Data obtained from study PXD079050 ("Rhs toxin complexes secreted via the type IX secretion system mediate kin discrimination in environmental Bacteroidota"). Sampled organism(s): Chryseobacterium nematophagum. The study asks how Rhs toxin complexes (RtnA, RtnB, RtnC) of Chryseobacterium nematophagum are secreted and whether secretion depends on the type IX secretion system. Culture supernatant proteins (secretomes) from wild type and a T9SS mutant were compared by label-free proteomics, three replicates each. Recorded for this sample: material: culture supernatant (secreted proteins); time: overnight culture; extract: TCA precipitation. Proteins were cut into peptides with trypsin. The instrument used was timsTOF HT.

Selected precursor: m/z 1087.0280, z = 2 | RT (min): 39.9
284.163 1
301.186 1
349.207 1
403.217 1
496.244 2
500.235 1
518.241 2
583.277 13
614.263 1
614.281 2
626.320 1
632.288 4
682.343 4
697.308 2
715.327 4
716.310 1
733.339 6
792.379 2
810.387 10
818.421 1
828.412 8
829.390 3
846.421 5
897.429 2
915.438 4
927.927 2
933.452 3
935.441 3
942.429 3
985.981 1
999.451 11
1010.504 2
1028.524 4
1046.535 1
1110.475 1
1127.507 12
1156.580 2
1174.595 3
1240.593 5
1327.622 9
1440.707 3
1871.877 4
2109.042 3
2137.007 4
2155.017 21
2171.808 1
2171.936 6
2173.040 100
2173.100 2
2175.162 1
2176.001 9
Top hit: TTVTDNTLSLQGMEVSM(ox)TTK (prob. 0.99)
Modifications: oxidation on M17; Chemical formula: C88H153N23O36S2; Matched intensity: 76%; Measured neutral mass: 2172.041 Da
Assigned peaks: 349.207: y3; 496.244: y4; 583.277: y5; 682.343: y6; 942.429: y8; 999.451: y9; 1127.507: y10; 1240.593: y11; 1327.622: y12; 1440.707: y13; 828.412: y15 2+; 1871.877: y17; 985.981: y18 2+; 403.217: b4; 518.241: b5; 632.288: b6; 733.339: b7; 846.421: b8; 933.452: b9; 1046.535: b10; 1174.595: b11; 1110.475: y10-NH3; 927.927: y17-NH3 2+; 284.163: b3-H2O; 500.235: b5-H2O; 614.281: b6-H2O; 715.327: b7-H2O; 716.310: b7-NH3; 829.390: b8-NH3; 915.438: b9-H2O; 1028.524: b10-H2O; 1156.580: b11-H2O; 818.421: a8; 2173.040: prec